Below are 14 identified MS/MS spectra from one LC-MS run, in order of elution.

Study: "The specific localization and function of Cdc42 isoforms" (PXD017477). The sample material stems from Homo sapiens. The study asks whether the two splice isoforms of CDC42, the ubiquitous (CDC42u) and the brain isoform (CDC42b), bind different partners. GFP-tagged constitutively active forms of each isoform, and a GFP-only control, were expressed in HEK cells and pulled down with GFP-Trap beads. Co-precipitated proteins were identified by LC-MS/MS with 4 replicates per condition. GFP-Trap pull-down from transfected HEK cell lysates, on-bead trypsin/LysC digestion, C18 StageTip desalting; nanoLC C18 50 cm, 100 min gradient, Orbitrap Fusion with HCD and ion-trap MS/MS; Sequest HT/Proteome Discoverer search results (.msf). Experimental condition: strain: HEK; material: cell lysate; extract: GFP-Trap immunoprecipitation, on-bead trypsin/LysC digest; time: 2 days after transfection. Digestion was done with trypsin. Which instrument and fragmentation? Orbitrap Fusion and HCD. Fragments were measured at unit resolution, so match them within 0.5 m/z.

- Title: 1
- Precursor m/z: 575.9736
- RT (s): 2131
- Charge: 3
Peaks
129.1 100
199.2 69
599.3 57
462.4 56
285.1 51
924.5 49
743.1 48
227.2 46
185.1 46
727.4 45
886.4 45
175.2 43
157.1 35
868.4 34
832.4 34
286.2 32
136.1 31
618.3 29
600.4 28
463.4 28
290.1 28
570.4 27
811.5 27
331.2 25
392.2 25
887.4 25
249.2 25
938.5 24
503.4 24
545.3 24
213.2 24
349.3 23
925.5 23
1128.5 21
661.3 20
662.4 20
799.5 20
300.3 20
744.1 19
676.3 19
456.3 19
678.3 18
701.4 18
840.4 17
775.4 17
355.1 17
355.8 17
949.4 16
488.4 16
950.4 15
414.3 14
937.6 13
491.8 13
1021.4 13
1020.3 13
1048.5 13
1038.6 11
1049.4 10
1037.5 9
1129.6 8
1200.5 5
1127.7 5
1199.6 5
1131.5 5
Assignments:
mz,ion
175.2,y1 +R
349.3,y3 +SS
462.4,y4 +L
599.3,y5 +H
727.4,y6 +Q
840.4,y7 +I
1128.5,y10 +CAN
1199.6,y11 +A
743.1,y14^2+ +GDL
799.5,y15^2+ +I
414.3,b4
701.4,b7 +LAC
886.4,b9 +AN
1127.7,b11 +IQ
157.1,y1-H2O
331.2,y3-H2O
887.4,b9 13C
1129.6,y10 13C
Candidate sequences:
1. KIGDLACANIQHLSSR (0.90)
From protein: FAST kinase domain-containing protein 5, mitochondrial (FASTKD5, Q7L8L6)

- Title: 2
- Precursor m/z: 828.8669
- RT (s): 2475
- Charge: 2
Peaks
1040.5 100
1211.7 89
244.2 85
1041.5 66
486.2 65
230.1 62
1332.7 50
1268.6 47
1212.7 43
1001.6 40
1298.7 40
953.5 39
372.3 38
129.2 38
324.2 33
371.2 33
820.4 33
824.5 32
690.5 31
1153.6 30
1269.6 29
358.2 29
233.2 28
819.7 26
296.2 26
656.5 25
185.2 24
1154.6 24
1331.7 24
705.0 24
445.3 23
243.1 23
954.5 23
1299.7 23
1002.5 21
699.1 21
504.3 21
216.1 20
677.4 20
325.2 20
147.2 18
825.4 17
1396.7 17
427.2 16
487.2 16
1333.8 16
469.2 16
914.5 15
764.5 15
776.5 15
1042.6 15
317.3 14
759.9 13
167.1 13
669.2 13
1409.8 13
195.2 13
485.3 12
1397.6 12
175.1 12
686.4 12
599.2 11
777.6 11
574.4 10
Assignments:
mz,ion
147.2,y1 +K
244.2,y2 +P
372.3,y3 +K
574.4,y5 +SD
677.4,y6 +C
824.5,y7 +F
953.5,y8 +E
1040.5,y9 +S
1153.6,y10 +L
1268.6,y11 +D
1396.7,y12 +Q
699.1,y12^2+
764.5,y13^2+ +M
504.3,b4
129.2,y1-H2O
243.1,b2-H2O
371.2,b3-H2O
486.2,b4-H2O
599.2,b5-H2O
686.4,b6-H2O
233.2,a2
820.4,prec-H2O^2+
825.4,y7 13C
954.5,y8 13C
1041.5,y9 13C
1154.6,y10 13C
1269.6,y11 13C
1397.6,y12 13C
Candidate sequences:
1. EMQDLSEFCSDKPK (0.90)
From protein: PAT complex subunit CCDC47 (CCDC47, Q96A33)

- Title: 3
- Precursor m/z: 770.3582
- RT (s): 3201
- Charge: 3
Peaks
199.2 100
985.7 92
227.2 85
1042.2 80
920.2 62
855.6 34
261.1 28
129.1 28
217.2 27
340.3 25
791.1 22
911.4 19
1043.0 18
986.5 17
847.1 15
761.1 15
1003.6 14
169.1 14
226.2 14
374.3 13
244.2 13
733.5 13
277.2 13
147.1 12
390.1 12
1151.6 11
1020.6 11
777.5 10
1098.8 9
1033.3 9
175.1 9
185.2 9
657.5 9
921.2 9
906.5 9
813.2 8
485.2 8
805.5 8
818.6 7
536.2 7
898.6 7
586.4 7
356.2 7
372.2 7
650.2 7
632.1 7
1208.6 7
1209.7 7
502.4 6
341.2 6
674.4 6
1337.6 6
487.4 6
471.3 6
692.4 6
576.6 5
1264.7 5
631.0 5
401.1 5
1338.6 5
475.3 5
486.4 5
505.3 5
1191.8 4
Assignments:
mz,ion
147.1,y1 +K
261.1,y2 +N
374.3,y3 +L
475.3,y4 +T
1208.6,y10
1337.6,y11 +E
733.5,y12^2+ +Q
791.1,y13^2+ +D
855.6,y14^2+ +E
920.2,y15^2+ +E
985.7,y16^2+ +M
657.5,y16^3+
1042.2,y17^2+ +L
1098.8,y18^2+ +L
227.2,b2 +LL
340.3,b3 +L
471.3,b4 +M
129.1,y1-H2O
244.2,y2-NH3
199.2,a2
911.4,y15-NH3^2+ or y15-H2O^2+
1338.6,y11 13C
Candidate sequences:
1. LLLMEEDQEEDECRTTLNK (0.90)
From protein: Tetratricopeptide repeat protein 12 (TTC12, Q9H892)

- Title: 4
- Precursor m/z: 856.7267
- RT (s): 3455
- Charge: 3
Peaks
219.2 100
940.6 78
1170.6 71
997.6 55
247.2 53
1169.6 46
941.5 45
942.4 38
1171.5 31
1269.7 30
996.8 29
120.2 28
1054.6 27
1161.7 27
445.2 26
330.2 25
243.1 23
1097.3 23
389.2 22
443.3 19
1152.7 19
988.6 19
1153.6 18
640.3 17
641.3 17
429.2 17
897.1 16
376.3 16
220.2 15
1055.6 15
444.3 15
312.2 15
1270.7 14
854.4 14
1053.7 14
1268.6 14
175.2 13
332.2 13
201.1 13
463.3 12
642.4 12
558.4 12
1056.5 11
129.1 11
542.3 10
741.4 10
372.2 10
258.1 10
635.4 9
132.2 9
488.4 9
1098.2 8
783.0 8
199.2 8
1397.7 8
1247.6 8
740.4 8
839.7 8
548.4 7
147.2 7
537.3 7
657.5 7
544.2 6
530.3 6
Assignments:
mz,ion
147.2,y1 +K
389.2,y3 +NQ
488.4,y4 +V
635.4,y5 +F
1247.6,y10
783.0,y13^2+ +TTD
839.7,y14^2+ +N
897.1,y15^2+ +N
940.6,y16^2+ +S
996.8,y17^2+ +L
1053.7,y18^2+ +I
1097.3,y19^2+ +S
1161.7,y20^2+ +E
247.2,b2 +FV
376.3,b3 +E
463.3,b4 +S
129.1,y1-H2O
258.1,y2-NH3
372.2,y3-NH3
1152.7,y20-H2O^2+
445.2,b4-H2O
558.4,b5-H2O
219.2,a2
548.4,a5
120.2,Imm-F
Candidate sequences:
1. FVESILSNNTTDDHCQEFVNQK (0.90)
From protein: E3 ubiquitin-protein ligase HUWE1 (HUWE1, Q7Z6Z7)

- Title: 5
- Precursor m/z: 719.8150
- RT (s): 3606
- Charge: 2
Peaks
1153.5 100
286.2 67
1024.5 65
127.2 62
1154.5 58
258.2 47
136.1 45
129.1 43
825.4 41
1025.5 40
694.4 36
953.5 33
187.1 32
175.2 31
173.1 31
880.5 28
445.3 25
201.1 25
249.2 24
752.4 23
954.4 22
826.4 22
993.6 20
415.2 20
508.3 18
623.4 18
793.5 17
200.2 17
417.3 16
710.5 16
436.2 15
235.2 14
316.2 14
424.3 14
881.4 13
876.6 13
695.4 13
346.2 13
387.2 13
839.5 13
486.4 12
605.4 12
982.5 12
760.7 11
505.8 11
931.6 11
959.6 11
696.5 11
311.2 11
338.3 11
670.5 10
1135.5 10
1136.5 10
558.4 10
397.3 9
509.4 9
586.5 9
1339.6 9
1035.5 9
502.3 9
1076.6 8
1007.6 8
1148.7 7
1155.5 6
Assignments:
mz,ion
175.2,y1 +R
508.3,y4 +TCE
694.4,y5 +W
825.4,y6 +M
953.5,y7 +Q
1024.5,y8 +A
1153.5,y9 +E
1339.6,y10 +W
670.5,y10^2+
286.2,b2 +VW
415.2,b3 +E
486.4,b4 +A
931.6,b7 +QMW
1135.5,b9 +TC
1007.6,y8-NH3
397.3,b3-H2O
258.2,a2
387.2,a3
695.4,y5 13C
826.4,y6 13C
954.4,y7 13C
1025.5,y8 13C
1154.5,y9 13C
Candidate sequences:
1. VWEAQMWTCER (0.90)
From protein: Aladin (AAAS, Q9NRG9)

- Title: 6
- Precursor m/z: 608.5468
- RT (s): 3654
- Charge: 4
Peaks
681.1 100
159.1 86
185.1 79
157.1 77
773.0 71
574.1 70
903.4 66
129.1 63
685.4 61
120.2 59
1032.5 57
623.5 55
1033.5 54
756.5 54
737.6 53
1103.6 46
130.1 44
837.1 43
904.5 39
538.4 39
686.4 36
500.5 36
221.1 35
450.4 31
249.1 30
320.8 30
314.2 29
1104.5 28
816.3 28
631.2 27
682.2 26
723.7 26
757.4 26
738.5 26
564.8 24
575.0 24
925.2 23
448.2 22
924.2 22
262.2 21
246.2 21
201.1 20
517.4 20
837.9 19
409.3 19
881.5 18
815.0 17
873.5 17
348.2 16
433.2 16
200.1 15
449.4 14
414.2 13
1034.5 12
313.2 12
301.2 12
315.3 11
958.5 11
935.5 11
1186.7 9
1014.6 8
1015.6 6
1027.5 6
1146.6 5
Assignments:
mz,ion
320.8,y5^2+
500.5,y8^2+ +TEE
1146.6,y9 +F
574.1,y9^2+
623.5,y10^2+ +V
681.1,y11^2+ +D
737.6,y12^2+ +L
773.0,y13^2+ +A
837.1,y15^2+ +GA
924.2,y17^2+ +CA
185.1,b2 +AL
313.2,b3 +Q
816.3,b9
958.5,b11 +AA
1186.7,b13 +LD
157.1,a2 or y1-H2O
120.2,Imm-F
Candidate sequences:
1. ALQSGQCAGAALDVFTEEPPRDR (0.90)
From protein: D-3-phosphoglycerate dehydrogenase (PHGDH, O43175)

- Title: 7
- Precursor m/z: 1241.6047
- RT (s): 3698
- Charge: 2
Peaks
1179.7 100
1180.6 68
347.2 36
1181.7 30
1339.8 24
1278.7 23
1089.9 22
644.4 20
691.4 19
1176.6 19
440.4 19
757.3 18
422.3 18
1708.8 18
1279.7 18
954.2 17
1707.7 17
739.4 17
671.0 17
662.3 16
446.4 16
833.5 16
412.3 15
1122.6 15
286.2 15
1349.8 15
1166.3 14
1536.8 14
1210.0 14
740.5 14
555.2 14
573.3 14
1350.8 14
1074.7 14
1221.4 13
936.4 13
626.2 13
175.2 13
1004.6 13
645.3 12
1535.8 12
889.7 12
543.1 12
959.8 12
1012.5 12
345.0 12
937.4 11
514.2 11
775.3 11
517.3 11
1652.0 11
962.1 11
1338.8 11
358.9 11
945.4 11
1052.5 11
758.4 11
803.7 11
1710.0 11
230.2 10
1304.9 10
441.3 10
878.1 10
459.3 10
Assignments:
mz,ion
347.2,y3 +SLK
446.4,y4 +V
517.3,y5 +A
691.4,y7 +SS
936.4,y10 +SGT
1122.6,y12 +AD
1179.7,y13 +G
1278.7,y14 +V
1349.8,y15 +A
1535.8,y17 +GE
1707.7,y19 +GD
286.2,b3 +LAT
662.3,b7
775.3,b8 +L
1004.6,b11 +GDG
644.4,b7-H2O
757.3,b8-H2O
758.4,b8-H2O 13C
1180.6,y13 13C
1279.7,y14 13C
1350.8,y15 13C
1708.8,y19 13C
Candidate sequences:
1. LATTACTLGDGEAVGADSGTSSAVSLK (0.90)
From protein: SUN domain-containing protein 1 (SUN1, O94901)

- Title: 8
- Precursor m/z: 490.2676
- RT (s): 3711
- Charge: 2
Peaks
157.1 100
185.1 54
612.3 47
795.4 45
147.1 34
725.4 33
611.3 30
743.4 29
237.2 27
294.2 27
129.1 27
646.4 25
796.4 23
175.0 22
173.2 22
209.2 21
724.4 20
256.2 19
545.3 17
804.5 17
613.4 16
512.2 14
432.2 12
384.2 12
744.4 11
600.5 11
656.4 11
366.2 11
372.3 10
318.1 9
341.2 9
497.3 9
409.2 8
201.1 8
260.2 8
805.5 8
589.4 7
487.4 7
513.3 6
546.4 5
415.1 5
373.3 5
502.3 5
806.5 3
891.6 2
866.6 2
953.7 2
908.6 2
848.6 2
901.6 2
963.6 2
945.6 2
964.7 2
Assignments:
mz,ion
147.1,y1 +K
294.2,y2 +F
409.2,y3 +D
512.2,y4 +C
611.3,y5 +V
724.4,y6 +I
795.4,y7 +A
908.6,y8 +L
185.1,b2 +AL
256.2,b3 +A
129.1,y1-H2O
157.1,a2
513.3,y4 13C
796.4,y7 13C
Candidate sequences:
1. ALAIVCDFK (0.90)
From protein: Serine/threonine-protein kinase MRCK alpha (CDC42BPA, Q5VT25)

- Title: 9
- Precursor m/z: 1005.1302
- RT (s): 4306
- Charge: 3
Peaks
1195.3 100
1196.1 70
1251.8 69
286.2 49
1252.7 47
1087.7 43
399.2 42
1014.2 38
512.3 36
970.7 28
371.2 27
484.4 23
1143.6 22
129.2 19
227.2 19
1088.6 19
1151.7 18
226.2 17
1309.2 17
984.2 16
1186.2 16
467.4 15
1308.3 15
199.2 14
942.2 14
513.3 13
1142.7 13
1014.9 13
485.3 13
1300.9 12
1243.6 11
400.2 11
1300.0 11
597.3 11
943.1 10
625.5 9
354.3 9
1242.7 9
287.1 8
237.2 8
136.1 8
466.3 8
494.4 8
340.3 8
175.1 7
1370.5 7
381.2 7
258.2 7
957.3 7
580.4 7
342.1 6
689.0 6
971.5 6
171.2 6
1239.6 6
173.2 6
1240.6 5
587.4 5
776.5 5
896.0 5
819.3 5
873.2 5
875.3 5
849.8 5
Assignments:
mz,ion
175.1,y1 +R
1370.5,y11
849.8,y14^2+ +AEQ
942.2,y16^2+ +PS
970.7,y17^2+ +G
1014.2,y18^2+ +S
1087.7,y19^2+ +F
1151.7,y20^2+ +Q
1195.3,y21^2+ +S
1308.3,y23^2+ +LI
171.2,b2 +LG
286.2,b3 +D
399.2,b4 +L
625.5,b6 +LI
896.0,b17^2+
1143.6,b21^2+
1186.2,y21-H2O^2+
381.2,b4-H2O
258.2,a3
371.2,a4
484.4,a5
597.3,a6
512.3,y4 or b5
1242.7,b23-H2O^2+ or y22-H2O^2+
1251.8,b23^2+ or y22^2+
136.1,Imm-Y
400.2,b4 13C
Candidate sequences:
1. LGDLLISQFSGPSAEQM[+15.9949]CKTYSEFCSR (0.90)
From protein: Rho guanine nucleotide exchange factor 2 (ARHGEF2, Q92974)

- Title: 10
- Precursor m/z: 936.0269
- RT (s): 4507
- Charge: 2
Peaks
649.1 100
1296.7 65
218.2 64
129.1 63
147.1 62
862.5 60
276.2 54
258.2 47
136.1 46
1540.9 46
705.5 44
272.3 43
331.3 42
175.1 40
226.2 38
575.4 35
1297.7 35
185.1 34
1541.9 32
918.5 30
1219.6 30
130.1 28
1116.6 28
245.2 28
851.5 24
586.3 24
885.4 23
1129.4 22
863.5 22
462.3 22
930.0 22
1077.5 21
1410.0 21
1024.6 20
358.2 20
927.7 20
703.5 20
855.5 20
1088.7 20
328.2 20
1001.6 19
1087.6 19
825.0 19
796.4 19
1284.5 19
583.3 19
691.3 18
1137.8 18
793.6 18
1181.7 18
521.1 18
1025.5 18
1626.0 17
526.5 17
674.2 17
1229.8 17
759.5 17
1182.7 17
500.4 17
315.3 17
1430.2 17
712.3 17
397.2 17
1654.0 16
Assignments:
mz,ion
147.1,y1 +K
218.2,y2 +A
331.3,y3 +I
462.3,y4 +M
575.4,y5 +L
1116.6,y10
1181.7,b10
1296.7,b11 +D
649.1,b11^2+
705.5,b12^2+ +L
1540.9,b13 +M
1654.0,b14 +I
129.1,y1-H2O
500.4,y9-H2O^2+
1626.0,y14-H2O or a14
1297.7,b11 13C
1541.9,b13 13C
Candidate sequences:
1. LNNQERVTLLDLMIAK (0.90)
From protein: Ataxin-10 (ATXN10, Q9UBB4)

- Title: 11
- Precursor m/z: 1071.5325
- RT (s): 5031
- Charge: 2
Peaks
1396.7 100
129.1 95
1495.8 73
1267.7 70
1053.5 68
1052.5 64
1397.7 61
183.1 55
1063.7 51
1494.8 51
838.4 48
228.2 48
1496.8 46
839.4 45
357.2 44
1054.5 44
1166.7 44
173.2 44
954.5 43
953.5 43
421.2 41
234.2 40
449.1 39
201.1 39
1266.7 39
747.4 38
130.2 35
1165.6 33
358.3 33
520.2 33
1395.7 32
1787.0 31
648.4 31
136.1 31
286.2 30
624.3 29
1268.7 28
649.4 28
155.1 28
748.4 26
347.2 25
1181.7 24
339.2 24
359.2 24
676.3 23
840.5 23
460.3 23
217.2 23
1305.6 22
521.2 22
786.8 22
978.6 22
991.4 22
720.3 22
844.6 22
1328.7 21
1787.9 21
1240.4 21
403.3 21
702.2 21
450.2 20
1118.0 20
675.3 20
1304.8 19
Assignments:
mz,ion
521.2,y4
624.3,y5 +C
838.4,y7 +TL
953.5,y8 +D
1052.5,y9 +V
1165.6,y10 +I
1266.7,y11 +T
1395.7,y12 +E
1494.8,y13 +V
228.2,b2 +VK
357.2,b3 +E
520.2,b4 +Y
648.4,b5 +Q
747.4,b6 +V
1304.8,b11
403.3,y3-NH3
720.3,y6-NH3
339.2,b3-H2O
136.1,Imm-Y
Candidate sequences:
1. VKEYQVETIVDTLCTNMR (0.90)
From protein: Cullin-associated NEDD8-dissociated protein 2 (CAND2, O75155)

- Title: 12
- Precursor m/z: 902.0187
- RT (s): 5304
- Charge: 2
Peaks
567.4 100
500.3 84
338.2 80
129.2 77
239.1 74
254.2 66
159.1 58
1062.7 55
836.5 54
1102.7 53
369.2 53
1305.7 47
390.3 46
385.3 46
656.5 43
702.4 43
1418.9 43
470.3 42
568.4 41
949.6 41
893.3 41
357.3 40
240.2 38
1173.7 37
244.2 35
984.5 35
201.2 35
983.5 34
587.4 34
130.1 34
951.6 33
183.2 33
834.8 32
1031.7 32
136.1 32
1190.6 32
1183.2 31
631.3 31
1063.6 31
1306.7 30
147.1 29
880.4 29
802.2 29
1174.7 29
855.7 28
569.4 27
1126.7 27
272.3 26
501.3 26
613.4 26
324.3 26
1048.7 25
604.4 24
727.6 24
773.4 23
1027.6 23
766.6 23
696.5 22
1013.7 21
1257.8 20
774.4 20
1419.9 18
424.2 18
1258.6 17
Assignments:
mz,ion
147.1,y1 +K
390.3,y3 +NE
604.4,y5 +TI
836.5,y7 +TM
949.6,y8 +I
1062.7,y9 +L
1190.6,y10 +K
1305.7,y11 +D
1418.9,y12 +L
766.6,y13^2+ +I
802.2,y14^2+ +A
201.2,b2 +VT
272.3,b3 +A
385.3,b4 +I
613.4,b6 +LD
129.2,y1-H2O
183.2,b2-H2O
254.2,b3-H2O
244.2,a3
357.3,a4
893.3,prec-H2O^2+
1063.6,y9 13C
1306.7,y11 13C
1419.9,y12 13C
Candidate sequences:
1. VTAILDKLITMTINEK (0.99)
From protein: Neurofibromin (NF1, P21359)

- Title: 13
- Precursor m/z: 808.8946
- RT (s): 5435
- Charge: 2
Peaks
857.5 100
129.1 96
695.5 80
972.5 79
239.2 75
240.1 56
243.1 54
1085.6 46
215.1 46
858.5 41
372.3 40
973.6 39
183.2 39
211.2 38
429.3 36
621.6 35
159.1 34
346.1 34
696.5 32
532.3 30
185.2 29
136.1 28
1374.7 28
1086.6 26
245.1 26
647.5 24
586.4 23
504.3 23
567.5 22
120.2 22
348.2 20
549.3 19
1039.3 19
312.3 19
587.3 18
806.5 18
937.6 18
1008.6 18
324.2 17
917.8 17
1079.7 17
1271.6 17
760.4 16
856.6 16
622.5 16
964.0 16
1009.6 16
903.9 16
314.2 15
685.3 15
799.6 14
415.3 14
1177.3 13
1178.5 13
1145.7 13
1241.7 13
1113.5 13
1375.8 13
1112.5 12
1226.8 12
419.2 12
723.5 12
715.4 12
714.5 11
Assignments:
mz,ion
372.3,y3 +PQK
429.3,y4 +G
647.5,y6 +SM
857.5,y8 +PL
972.5,y9 +D
1085.6,y10 +I
1271.6,y11 +W
1374.7,y12 +C
243.1,b2 +LE
346.1,b3 +C
532.3,b4 +W
129.1,y1-H2O
215.1,a2
504.3,a4
760.4,y7 or b6
159.1,Imm-W
858.5,y8 13C
973.6,y9 13C
1086.6,y10 13C
1375.8,y12 13C
Candidate sequences:
1. LECWIDPLSMGPQK (0.90)
From protein: Regulatory-associated protein of mTOR (RPTOR, Q8N122)

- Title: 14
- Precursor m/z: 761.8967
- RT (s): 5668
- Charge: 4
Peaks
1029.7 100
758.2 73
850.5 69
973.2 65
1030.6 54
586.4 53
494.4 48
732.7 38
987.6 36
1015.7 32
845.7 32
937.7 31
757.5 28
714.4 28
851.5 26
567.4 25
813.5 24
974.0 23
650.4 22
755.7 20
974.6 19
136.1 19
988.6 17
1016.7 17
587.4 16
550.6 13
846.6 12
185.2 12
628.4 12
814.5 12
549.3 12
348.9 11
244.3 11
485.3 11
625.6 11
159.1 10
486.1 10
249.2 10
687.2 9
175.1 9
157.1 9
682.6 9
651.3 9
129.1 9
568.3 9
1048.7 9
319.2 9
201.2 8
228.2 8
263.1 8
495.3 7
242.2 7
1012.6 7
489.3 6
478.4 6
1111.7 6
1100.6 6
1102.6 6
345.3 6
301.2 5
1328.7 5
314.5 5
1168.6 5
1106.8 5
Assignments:
mz,ion
175.1,y1 +R
478.4,y4 +CLS
549.3,y5 +A
650.4,y6 +T
850.5,y8 +SL
987.6,y9 +H
494.4,y9^2+
1100.6,y10 +L
586.4,y11^2+ +A
1048.7,b9
845.7,b15^2+
937.7,b17^2+ +LA
625.6,b17^3+
973.2,b18^2+ +A
1029.7,b19^2+ +L
732.7,b20^3+ +H
157.1,y1-H2O
244.3,y2-H2O
129.1,a1
757.5,prec-H2O^4+
651.3,y6 13C
851.5,y8 13C
988.6,y9 13C
Candidate sequences:
1. REVFQTASERVEAEGLAALHSLTACLSR (0.90)
From protein: MMS19 nucleotide excision repair protein homolog (MMS19, Q96T76)